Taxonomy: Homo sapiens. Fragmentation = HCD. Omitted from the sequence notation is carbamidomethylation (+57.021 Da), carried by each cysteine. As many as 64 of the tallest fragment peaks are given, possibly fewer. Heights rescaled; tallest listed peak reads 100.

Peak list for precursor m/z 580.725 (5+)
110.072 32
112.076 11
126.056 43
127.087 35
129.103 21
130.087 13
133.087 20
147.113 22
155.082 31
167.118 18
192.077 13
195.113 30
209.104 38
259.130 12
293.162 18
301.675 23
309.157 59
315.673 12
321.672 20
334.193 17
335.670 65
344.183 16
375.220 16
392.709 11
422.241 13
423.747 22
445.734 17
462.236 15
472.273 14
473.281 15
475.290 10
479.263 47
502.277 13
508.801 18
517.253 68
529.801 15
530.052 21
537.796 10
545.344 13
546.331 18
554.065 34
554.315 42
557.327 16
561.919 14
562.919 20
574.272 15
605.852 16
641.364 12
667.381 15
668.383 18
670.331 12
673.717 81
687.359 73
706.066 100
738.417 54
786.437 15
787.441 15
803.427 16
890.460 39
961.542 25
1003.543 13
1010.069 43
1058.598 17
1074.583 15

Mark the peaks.
147.113 y1 +K
545.344 y4 +ERL
803.427 y6 +EE
890.460 y7 +S
445.734 y7^2+
1003.543 y8 +L
502.277 y8^2+
1074.583 y9 +A
537.796 y9^2+
961.542 y17^2+
641.364 y17^3+
1010.069 y18^2+ +P
673.717 y18^3+
1058.598 y19^2+ +P
706.066 y19^3+
738.417 y20^3+ +P
209.104 b2 +AH
517.253 b5 +PPN
259.130 b5^2+
315.673 b6^2+ +L
687.359 b7 +G
344.183 b7^2+
392.709 b8^2+ +P
129.103 y1-H2O
130.087 y1-NH3
670.331 b7-NH3
335.670 b7-NH3^2+
127.087 int GP-CO
155.082 int GP
167.118 int PP-CO
195.113 int PP
309.157 int PPN
422.241 int PPNL
479.263 int PPNLG
110.072 immonium H

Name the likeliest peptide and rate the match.
#1 AHPPNLGPPPPLRVGEPVALSEEERLK: near certain, 99%

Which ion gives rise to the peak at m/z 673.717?
The ion y18^3+ accounts for m/z 673.717: the last 18 residues (PPLRVGEPVALSEEERLK), charge 3+.

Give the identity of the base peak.
m/z 706.066 is due to y19^3+, that is, the last 19 residues (PPPLRVGEPVALSEEERLK), charge 3+.

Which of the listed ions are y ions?
y1, y4, y6, y7, y8, y9, y17, y18, y19 and y20.